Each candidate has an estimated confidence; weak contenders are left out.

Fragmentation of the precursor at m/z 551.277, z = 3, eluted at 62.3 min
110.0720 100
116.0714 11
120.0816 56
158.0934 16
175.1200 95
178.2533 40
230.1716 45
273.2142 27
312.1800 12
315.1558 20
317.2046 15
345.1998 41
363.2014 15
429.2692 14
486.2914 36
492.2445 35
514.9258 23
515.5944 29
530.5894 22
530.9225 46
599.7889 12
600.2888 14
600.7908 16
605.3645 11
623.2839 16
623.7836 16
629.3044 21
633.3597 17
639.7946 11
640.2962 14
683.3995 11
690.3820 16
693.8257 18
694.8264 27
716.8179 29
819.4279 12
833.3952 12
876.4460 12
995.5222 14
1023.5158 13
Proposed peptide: (tmt)-AQGFGQ(deam)GFHETSR (99%)
Chemical formula: C69[13C]4H107N20[15N]O23
Share of listed intensity explained: 58%
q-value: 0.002
Order not shown by the fragments: A1-Q2, T11-S12
Assignments:
immonium H: 110.0720
immonium F: 120.0816
y1-NH3+: 158.0934
y1+: 175.1200
cleaved tag: 230.1716
a1+: 273.2142
y5++: 315.1558
y3+: 363.2014
b2+: 429.2692
b3+: 486.2914
y4+: 492.2445
a4+: 605.3645
y5+: 629.3044
b4+: 633.3597
b5+: 690.3820
b6+: 819.4279
y7+: 833.3952
b7+: 876.4460
a8+: 995.5222
b8+: 1023.5158

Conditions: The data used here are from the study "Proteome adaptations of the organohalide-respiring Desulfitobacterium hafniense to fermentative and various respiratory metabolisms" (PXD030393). Derived from Desulfitobacterium hafniense DCB-2. Sample details: strain: DCB-2; material: cells; extract: OFF-Gel peptide fraction; fraction: 10. The proteins were cleaved with trypsin. Measured on Orbitrap Fusion Lumos (HCD).